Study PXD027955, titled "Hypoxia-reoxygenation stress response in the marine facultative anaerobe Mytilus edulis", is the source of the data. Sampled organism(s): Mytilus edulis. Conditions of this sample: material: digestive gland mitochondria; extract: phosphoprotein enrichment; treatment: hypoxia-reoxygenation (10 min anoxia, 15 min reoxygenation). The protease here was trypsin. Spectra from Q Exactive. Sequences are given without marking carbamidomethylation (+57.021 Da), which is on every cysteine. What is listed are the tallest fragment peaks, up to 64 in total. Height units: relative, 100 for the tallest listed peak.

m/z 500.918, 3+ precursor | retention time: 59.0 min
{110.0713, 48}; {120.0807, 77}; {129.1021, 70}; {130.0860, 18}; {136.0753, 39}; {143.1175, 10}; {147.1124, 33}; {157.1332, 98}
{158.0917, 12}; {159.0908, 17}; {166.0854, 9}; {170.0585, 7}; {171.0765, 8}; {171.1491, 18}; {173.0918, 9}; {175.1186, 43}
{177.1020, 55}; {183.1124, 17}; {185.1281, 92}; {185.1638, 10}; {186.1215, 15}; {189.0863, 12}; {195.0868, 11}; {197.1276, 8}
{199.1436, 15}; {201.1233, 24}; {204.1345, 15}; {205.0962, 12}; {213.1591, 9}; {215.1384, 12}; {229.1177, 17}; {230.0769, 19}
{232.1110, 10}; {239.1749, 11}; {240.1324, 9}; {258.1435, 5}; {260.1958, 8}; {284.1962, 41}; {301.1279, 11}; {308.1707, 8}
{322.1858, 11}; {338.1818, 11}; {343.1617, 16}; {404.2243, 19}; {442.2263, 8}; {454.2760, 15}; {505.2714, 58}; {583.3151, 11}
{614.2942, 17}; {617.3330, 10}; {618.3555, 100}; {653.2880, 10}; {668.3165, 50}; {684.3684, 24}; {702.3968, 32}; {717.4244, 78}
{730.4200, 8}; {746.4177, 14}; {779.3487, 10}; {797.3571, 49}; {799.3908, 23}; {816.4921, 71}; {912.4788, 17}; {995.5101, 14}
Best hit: LDNVM(+15.99)LDTEGHIK [very strong, 99%]
Chemical formula: C63H105N17O23S | Calculated mass: 1499.7290 Da | Matched intensity: 21% | Cleavages seen: 10 of 12 | Order taken from the database: L1-D2, G10-H11
Interpreted peaks:
- immonium H, 110.0713
- y1-H2O, 129.1021
- y1-NH3, 130.0860
- y1, 147.1124
- a2, 201.1233
- b2, 229.1177
- y2, 260.1958
- b3, 343.1617
- b4, 442.2263
- y4, 454.2760
- y5, 583.3151
- y6, 684.3684
- y7, 799.3908
- y8, 912.4788
- y9-CH4SO, 995.5101
Another precursor seems to contribute: AIVVITATGR, charge 2, m/z 500.81; its peaks: y1 175.1186, b2 185.1281, b3 284.1962, y4 404.2243, y5 505.2714, y6 618.3555, y7 717.4244, y8 816.4921